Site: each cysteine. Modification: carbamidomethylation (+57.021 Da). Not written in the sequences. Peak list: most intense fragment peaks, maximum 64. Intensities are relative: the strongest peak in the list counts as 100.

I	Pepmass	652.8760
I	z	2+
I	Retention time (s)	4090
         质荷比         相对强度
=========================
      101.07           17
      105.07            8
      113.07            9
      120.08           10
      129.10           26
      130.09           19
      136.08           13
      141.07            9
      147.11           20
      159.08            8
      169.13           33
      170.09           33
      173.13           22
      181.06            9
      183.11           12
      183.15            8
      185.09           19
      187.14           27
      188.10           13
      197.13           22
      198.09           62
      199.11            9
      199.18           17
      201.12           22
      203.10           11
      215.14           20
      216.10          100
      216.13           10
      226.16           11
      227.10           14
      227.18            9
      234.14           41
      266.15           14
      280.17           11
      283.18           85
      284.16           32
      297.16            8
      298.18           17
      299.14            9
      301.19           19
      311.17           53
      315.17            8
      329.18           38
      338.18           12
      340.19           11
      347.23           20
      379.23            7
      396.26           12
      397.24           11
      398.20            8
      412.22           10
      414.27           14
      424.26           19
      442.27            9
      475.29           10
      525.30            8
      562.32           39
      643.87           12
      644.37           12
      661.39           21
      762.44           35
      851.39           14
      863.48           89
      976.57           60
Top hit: GGTILTTVSQISK
ID confidence: almost certain, 99%
Precursor error: +2.1 ppm
Share of listed intensity explained: 71%
Bonds covered: 10 of 12
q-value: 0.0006
Measured neutral mass: 1303.737 Da
Peptide ends: one end was not made by the enzyme
Residues whose order the peaks leave open: G1-T3
Fragment matches: 101.07 [imm. Q] | 129.10 [y1-H2O] | 130.09 [y1-NH3] | 141.07 [int GT-H2O] | 147.11 [y1] | 159.08 [int GT] | 173.13 [int TV-CO] | 183.11 [int TV-H2O] | 185.09 [int TT-H2O] | 187.14 [int TI-CO] | 188.10 [a3] | 197.13 [int TI-H2O] | 198.09 [b3-H2O] | 199.18 [int IL-CO] | 201.12 [int TV] | 203.10 [int TT] | 215.14 [int TI] | 216.10 [b3] | 216.13 [y2-H2O] | 227.18 [int IL] | 234.14 [y2] | 297.16 [int VSQ-H2O] | 301.19 [a4] | 311.17 [b4-H2O] | 315.17 [int VSQ] | 329.18 [b4] | 347.23 [y3] | 414.27 [a5] | 424.26 [b5-H2O] | 442.27 [b5] | 475.29 [y4] | 525.30 [b6-H2O] | 562.32 [y5] | 643.87 [parent-H2O++] | 644.37 [parent-H2O++ isotope] | 661.39 [y6] | 762.44 [y7] | 863.48 [y8] | 976.57 [y9]

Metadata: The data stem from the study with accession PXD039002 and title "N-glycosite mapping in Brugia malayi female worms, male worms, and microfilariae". Sample from Brugia malayi. The enzyme used for digestion was trypsin. Fragment spectra were generated by HCD and measured on Q Exactive.